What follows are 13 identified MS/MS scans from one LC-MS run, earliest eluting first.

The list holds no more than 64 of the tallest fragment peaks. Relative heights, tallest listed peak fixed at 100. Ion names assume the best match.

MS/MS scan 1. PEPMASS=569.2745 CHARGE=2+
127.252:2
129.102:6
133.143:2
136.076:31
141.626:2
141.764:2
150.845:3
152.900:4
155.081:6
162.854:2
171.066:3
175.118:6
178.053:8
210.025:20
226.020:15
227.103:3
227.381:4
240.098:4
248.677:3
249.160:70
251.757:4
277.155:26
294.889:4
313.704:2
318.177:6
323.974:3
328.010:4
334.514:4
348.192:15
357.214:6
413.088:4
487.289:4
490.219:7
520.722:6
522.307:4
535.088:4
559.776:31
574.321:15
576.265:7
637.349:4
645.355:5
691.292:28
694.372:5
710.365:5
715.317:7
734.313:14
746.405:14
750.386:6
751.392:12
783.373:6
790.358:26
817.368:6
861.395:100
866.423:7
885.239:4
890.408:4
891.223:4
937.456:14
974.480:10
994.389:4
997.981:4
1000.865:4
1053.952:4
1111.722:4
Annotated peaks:
  318.18 y3
  576.27 y5
  691.29 y6
  790.36 y7
  861.40 y8
  974.48 y9
  277.16 b2
  348.19 b3
  129.10 y1-H2O
  249.16 a2
  136.08 immonium Y
Best candidate: YLAVDEENGK
Conf.: confident
Other contenders: nothing close
Share of listed intensity explained: 50%
Bond coverage: 6 of 9
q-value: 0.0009
Taxon: Dehalococcoides mccartyi

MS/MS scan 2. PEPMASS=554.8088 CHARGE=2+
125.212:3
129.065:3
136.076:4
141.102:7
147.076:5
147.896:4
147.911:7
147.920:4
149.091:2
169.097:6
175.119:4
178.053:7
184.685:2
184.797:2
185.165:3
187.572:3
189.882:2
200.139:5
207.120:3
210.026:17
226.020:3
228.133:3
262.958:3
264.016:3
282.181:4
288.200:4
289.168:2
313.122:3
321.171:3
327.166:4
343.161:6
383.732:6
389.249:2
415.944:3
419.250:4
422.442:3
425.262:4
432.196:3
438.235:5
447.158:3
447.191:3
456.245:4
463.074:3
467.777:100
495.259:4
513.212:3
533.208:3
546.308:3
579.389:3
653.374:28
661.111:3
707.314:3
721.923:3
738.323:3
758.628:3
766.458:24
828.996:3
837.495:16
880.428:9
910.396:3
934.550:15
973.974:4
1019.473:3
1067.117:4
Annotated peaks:
  175.12 y1
  288.20 y2
  425.26 y3
  653.37 y5
  766.46 y6
  383.73 y6++
  837.50 y7
  419.25 y7++
  934.55 y8
  467.78 y8++
  343.16 b4
  456.25 b5
  438.24 b5-H2O
  147.08 a2
  141.10 int PA-CO
  169.10 int PA
  282.18 int PAL
Best candidate: SSPALVEHIR
Conf.: confident
Other contenders: nothing close
Share of listed intensity explained: 58%
Bond coverage: 7 of 9
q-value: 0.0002
Taxon: Dehalococcoides mccartyi

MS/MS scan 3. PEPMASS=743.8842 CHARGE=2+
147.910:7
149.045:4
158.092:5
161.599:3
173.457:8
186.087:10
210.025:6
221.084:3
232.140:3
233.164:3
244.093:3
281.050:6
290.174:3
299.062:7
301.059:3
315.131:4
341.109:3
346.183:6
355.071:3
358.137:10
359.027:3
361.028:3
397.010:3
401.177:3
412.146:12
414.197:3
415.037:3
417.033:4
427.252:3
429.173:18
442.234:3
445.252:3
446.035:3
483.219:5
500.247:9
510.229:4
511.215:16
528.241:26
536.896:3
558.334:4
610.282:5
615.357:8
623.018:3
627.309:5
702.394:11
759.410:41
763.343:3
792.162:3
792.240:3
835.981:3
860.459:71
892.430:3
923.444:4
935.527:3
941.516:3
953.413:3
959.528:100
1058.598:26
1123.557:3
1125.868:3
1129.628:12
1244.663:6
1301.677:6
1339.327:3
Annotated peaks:
  232.14 y2
  346.18 y3
  445.25 y4
  558.33 y5
  615.36 y6
  702.39 y7
  759.41 y8
  860.46 y9
  959.53 y10
  1058.60 y11
  1129.63 y12
  1244.66 y13
  1301.68 y14
  186.09 b2
  358.14 b4
  429.17 b5
  528.24 b6
  627.31 b7
  941.52 y10-H2O
  341.11 b4-NH3
  412.15 b5-NH3
  510.23 b6-H2O
  511.22 b6-NH3
  610.28 b7-NH3
  158.09 a2
  401.18 a5
  500.25 a6
  244.09 int AGD
  315.13 int AGDA
Best candidate: NAGDAVVTGSGLVNGR
Conf.: confident
Other contenders: nothing close
Share of listed intensity explained: 77%
Bond coverage: 13 of 15
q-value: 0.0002
Taxon: Dehalococcoides mccartyi

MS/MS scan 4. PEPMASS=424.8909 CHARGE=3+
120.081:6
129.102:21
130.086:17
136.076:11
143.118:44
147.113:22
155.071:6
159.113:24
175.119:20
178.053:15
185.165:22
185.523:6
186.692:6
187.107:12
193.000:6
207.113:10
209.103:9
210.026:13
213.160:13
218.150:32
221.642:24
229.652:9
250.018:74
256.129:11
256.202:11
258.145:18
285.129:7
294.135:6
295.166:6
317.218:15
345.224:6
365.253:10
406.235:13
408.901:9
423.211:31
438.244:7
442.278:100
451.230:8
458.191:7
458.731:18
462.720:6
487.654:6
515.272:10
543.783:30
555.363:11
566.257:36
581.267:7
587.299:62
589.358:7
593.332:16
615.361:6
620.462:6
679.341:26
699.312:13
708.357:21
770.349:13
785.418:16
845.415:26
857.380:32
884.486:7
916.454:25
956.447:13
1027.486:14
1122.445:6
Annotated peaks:
  147.11 y1
  218.15 y2
  317.22 y3
  159.11 y3++
  593.33 y5
  708.36 y6
  845.42 y7
  423.21 y7++
  916.45 y8
  458.73 y8++
  515.27 y9++
  543.78 y10++
  587.30 y11++
  187.11 b2
  956.45 b9
  129.10 y1-H2O
  130.09 y1-NH3
  258.15 int SGI
  120.08 immonium F
Best candidate: VSGIAHDFEVAK
Conf.: confident
Other contenders: nothing close
Share of listed intensity explained: 37%
Bond coverage: 10 of 11
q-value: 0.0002
Taxon: Dehalococcoides mccartyi

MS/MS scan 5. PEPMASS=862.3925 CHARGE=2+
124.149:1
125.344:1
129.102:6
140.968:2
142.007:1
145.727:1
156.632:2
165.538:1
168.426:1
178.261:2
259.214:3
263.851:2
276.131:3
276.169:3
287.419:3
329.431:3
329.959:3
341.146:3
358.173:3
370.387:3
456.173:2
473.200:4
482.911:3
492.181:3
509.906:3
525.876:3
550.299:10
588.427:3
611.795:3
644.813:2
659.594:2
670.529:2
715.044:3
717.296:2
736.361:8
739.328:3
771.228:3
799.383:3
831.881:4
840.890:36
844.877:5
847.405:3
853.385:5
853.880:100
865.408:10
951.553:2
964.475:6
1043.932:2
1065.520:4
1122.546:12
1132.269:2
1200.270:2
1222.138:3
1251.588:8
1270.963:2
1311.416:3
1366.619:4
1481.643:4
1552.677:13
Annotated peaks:
  550.30 y4
  736.36 y6
  865.41 y7
  964.48 y8
  1065.52 y9
  1122.55 y10
  1251.59 y11
  1366.62 y12
  1481.64 y13
  358.17 b3
  473.20 b4
  739.33 b13++
  847.41 y7-H2O
  341.15 b3-NH3
  456.17 b4-NH3
  853.39 precursor-H2O++
  853.88 precursor-NH3++
Best candidate: KNDDEGTVEGEFREV
Conf.: confident
Other contenders: nothing close
Share of listed intensity explained: 55%
Bond coverage: 10 of 14
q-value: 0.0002
Taxon: Dehalococcoides mccartyi

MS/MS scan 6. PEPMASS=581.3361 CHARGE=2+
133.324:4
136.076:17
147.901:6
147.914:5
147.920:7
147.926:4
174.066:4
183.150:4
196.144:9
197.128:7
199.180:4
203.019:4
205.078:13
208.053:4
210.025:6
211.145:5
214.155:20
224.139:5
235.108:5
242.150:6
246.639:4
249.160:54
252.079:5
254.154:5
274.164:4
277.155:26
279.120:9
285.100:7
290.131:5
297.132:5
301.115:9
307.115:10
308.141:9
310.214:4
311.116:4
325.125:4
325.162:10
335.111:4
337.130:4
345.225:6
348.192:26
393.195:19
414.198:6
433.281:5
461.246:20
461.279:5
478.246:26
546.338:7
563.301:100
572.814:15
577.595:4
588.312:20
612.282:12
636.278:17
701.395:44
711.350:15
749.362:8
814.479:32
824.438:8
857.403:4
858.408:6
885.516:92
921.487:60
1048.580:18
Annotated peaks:
  345.23 y3
  588.31 y5
  701.40 y6
  814.48 y7
  885.52 y8
  1048.58 y9
  277.16 b2
  348.19 b3
  461.28 b4
  249.16 a2
  433.28 a4
  301.12 int NEG
  414.20 int LNEG
  136.08 immonium Y
Best candidate: IYAILNEGIR
Conf.: confident
Other contenders: nothing close
Share of listed intensity explained: 40%
Bond coverage: 6 of 9
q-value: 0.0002
Taxon: Dehalococcoides mccartyi

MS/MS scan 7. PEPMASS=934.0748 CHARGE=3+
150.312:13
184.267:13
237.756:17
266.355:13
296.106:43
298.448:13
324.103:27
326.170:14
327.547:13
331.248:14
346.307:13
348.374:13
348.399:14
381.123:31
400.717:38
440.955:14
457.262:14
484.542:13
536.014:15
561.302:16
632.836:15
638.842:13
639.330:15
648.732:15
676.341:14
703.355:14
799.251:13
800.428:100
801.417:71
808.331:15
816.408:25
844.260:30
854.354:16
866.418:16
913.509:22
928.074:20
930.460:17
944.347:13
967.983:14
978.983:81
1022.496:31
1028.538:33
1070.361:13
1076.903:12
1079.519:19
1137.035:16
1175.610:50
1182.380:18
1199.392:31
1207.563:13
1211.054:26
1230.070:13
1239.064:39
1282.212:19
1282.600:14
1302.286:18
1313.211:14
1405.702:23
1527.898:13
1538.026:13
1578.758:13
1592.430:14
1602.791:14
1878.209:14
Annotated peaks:
  561.30 y4
  800.43 y7
  400.72 y7++
  913.51 y8
  457.26 y8++
  1028.54 y9
  1175.61 y10
  638.84 y11++
  1405.70 y12
  703.36 y12++
  801.42 y14++
  930.46 y16++
  978.98 y17++
  1022.50 y18++
  1079.52 y19++
  1137.04 y20++
  1239.06 y22++
  324.10 b2
  381.12 b3
  844.26 b7
  1070.36 b9
  1199.39 b10
  1230.07 y22-H2O++
  1182.38 b10-NH3
  296.11 a2
  928.07 precursor-H2O+++
  326.17 int EPV
Best candidate: C[Carbamidomethyl]YGM[Oxidation]DNSPEEPVETFDLPAAEKER
Conf.: confident
Other contenders: nothing close
Share of listed intensity explained: 61%
Bond coverage: 16 of 23
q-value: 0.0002
Taxon: Dehalococcoides mccartyi

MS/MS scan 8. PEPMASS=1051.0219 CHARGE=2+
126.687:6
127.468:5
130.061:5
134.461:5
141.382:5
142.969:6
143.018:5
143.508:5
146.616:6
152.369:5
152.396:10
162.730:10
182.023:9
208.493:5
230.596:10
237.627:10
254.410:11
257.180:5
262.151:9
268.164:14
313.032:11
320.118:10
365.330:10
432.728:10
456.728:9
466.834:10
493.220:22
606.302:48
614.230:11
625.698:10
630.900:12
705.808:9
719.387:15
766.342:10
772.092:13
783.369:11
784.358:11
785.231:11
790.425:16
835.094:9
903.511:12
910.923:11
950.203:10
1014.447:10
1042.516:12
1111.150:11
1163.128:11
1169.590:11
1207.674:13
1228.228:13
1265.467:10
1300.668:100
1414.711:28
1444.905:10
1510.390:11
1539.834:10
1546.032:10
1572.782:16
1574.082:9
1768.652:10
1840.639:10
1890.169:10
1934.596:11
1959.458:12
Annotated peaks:
  262.15 y2
  493.22 y4
  606.30 y5
  719.39 y6
  790.43 y7
  903.51 y8
  1300.67 y12
  1414.71 y13
  1572.78 y15
  268.16 b3-H2O
  783.37 b8-H2O
  1042.52 precursor-NH3++
Best candidate: ATIENGTNPNGELAIIC[Carbamidomethyl]ASR
Conf.: probable
Other contenders: nothing close
Share of listed intensity explained: 39%
Bond coverage: 9 of 19
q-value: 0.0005
Taxon: Dehalococcoides mccartyi

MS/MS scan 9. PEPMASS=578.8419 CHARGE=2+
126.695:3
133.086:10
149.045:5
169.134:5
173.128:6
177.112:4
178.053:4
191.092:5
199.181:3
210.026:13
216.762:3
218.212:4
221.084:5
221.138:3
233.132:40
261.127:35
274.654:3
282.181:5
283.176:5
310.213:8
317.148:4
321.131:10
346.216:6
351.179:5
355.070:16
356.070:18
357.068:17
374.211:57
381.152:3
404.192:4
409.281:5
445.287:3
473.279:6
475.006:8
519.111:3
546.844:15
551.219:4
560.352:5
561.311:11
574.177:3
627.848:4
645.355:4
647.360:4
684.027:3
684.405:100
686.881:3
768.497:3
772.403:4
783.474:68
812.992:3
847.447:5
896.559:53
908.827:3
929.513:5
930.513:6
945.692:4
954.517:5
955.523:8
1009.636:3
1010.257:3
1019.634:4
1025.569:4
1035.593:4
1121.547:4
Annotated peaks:
  684.41 y6
  783.47 y7
  896.56 y8
  1009.64 y9
  261.13 b2
  374.21 b3
  473.28 b4
  310.21 b3-CH4SO
  409.28 b4-CH4SO
  233.13 a2
  346.22 a3
  445.29 a4
  546.84 precursor-CH4SO++
Best candidate: M[Oxidation]LIVPAELVR
Conf.: probable
Other contenders: nothing close
Share of listed intensity explained: 59%
Bond coverage: 4 of 9
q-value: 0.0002
Taxon: Dehalococcoides mccartyi

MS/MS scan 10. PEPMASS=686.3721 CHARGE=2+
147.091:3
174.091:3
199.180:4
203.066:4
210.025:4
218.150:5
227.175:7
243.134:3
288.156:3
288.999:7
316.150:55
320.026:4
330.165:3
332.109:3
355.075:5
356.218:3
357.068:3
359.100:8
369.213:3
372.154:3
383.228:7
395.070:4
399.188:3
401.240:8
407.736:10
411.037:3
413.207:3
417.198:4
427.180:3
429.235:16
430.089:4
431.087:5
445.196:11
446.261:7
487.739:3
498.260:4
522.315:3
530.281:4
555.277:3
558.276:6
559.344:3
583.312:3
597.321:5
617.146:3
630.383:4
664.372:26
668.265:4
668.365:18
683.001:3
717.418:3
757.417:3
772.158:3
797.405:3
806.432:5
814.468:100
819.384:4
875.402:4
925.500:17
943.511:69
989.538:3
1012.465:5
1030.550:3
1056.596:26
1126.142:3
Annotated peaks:
  218.15 y2
  446.26 y4
  559.34 y5
  630.38 y6
  717.42 y7
  814.47 y8
  407.74 y8++
  943.51 y9
  1056.60 y10
  203.07 b2
  316.15 b3
  429.24 b4
  558.28 b5
  925.50 y9-H2O
  288.16 a3
  401.24 a4
  530.28 a5
  199.18 int LI-CO
  227.18 int LI
  243.13 int IE
  356.22 int LIE
  369.21 int PSAI
  597.32 int PSAIID
Best candidate: SDLIEPSAIIDAK
Conf.: confident
Other contenders: nothing close
Share of listed intensity explained: 65%
Bond coverage: 9 of 12
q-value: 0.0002
Taxon: Dehalococcoides mccartyi

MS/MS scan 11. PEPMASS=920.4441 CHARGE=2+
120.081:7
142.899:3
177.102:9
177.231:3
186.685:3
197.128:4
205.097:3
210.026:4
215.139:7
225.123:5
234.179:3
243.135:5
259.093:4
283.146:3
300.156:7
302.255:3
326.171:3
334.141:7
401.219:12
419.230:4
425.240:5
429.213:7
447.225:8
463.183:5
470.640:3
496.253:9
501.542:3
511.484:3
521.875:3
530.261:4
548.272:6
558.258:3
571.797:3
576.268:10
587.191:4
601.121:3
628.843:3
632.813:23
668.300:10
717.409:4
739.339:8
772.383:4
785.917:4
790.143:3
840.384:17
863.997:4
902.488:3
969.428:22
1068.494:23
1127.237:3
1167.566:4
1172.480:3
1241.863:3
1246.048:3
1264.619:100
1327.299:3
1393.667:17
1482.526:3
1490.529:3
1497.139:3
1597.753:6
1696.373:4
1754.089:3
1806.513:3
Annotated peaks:
  496.25 y4
  668.30 y6
  739.34 y7
  840.38 y8
  969.43 y9
  1068.49 y10
  1167.57 y11
  1264.62 y12
  632.81 y12++
  1393.67 y13
  1597.75 y15
  243.14 b2
  300.16 b3
  447.23 b4
  576.27 b5
  772.38 b7
  225.12 b2-H2O
  429.21 b4-H2O
  558.26 b5-H2O
  215.14 a2
  419.23 a4
  548.27 a5
  177.10 int GF-CO
  197.13 int PV
  205.10 int GF
  326.17 int EPV
  334.14 int GFE
  425.24 int EPVV
  120.08 immonium F
Best candidate: ELGFEPVVETAGDSYAR
Conf.: confident
Other contenders: nothing close
Share of listed intensity explained: 73%
Bond coverage: 11 of 16
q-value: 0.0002
Taxon: Dehalococcoides mccartyi

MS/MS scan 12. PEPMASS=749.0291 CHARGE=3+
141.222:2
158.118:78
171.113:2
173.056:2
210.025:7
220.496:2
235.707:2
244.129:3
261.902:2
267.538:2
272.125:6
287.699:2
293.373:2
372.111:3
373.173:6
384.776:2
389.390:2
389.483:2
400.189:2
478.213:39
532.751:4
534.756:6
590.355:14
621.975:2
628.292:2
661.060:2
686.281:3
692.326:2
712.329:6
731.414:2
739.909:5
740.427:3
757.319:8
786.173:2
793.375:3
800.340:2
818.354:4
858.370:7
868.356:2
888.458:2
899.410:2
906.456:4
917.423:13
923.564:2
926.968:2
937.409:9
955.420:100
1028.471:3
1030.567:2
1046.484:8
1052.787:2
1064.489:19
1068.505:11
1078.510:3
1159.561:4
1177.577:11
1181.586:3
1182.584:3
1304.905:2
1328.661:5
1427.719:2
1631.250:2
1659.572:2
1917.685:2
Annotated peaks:
  686.28 y5
  757.32 y6
  858.37 y7
  955.42 y8
  478.21 y8++
  1068.51 y9
  534.76 y9++
  1181.59 y10
  1328.66 y11
  1427.72 y12
  173.06 b2
  272.13 b3
  373.17 b4
  818.35 b8
  917.42 b9
  1064.49 b10
  1177.58 b11
  937.41 y8-H2O
  800.34 b8-H2O
  899.41 b9-H2O
  1046.48 b10-H2O
  1159.56 b11-H2O
  244.13 a3
  1182.58 y10 M+1
Best candidate: DGVTSQTEVFLLPTAC[Carbamidomethyl]SYEK
Conf.: confident
Other contenders: nothing close
Share of listed intensity explained: 59%
Bond coverage: 11 of 19
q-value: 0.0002
Taxon: Dehalococcoides mccartyi

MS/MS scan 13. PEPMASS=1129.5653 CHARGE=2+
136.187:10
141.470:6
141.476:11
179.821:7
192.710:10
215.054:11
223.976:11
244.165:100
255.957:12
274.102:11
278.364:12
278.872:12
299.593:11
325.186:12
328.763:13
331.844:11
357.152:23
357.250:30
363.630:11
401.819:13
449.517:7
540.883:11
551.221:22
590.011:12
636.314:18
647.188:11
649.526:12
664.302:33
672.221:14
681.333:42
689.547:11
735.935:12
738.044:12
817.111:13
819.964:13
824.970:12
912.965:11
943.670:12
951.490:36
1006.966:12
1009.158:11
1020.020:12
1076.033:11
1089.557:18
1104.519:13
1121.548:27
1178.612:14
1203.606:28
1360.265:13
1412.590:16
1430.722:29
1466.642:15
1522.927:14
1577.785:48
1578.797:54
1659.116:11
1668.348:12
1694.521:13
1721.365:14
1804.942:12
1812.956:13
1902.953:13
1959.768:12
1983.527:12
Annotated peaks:
  244.17 y2
  357.25 y3
  1089.56 y9
  1203.61 y10
  1430.72 y12
  1577.79 y13
  1804.94 y15
  951.49 y16++
  357.15 b4
  681.33 b7
  551.22 b6-NH3
  664.30 b7-NH3
  325.19 int PNI
  1578.80 y13 M+1
Best candidate: AGNNPNIFNINDNEFNIIPK
Conf.: probable
Other contenders: nothing close
Share of listed intensity explained: 44%
Bond coverage: 8 of 19
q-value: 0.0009
Taxon: Dehalococcoides mccartyi

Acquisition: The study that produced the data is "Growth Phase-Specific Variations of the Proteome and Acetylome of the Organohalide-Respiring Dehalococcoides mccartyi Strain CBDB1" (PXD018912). Sample origin: Dehalococcoides mccartyi CBDB1. The study examines how the proteome and the lysine acetylome of the organohalide-respiring bacterium Dehalococcoides mccartyi strain CBDB1 change across growth phases when it grows on 1,2,3-trichlorobenzene. Triplicate cultures were harvested in exponential and stationary phase. A second experiment also covered the inoculum and a control culture without electron acceptor, alongside transcript quantification of reductive dehalogenase genes. Sample details: strain: CBDB1; material: cells; medium: carbonate-buffered synthetic medium with acetate, hydrogen and 1,2,3-trichlorobenzene. Protease: trypsin.